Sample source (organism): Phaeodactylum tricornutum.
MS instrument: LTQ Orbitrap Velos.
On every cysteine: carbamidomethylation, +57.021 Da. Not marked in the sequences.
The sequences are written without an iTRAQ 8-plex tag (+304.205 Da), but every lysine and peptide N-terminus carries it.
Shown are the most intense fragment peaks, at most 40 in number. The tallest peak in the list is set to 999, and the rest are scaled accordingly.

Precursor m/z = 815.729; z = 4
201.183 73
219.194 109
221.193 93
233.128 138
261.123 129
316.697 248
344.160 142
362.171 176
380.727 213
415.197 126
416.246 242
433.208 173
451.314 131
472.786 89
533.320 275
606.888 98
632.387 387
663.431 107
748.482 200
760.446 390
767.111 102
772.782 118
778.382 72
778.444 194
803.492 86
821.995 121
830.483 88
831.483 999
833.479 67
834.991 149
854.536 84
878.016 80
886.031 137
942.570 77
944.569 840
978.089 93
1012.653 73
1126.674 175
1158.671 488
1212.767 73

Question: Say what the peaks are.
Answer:
831.483 b5
944.569 b6
1158.671 y15^2
760.446 b4
632.387 b3
533.320 b2
748.482 y8^2
362.171 int(PYT)
1126.674 y15-CH4SO^2
433.208 int(PYTA)
344.160 int(PYT-H2O)
233.128 int(PY-CO)
886.031 y10^2
451.314 y1
261.123 int(PY)
821.995 y9^2
772.782 y15^3
663.431 y6^2
606.888 y5^2
978.089 y12^2
803.492 a5
942.570 y11^2
1012.653 y3
1212.767 y5

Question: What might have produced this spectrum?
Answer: DLVQAIPYTAIQM[Oxidation]GLLTVEKK
Match probability: 0.99

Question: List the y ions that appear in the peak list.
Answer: y1, y3, y5, y6, y8, y9, y10, y11, y12 and y15.

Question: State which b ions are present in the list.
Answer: b2, b3, b4, b5 and b6.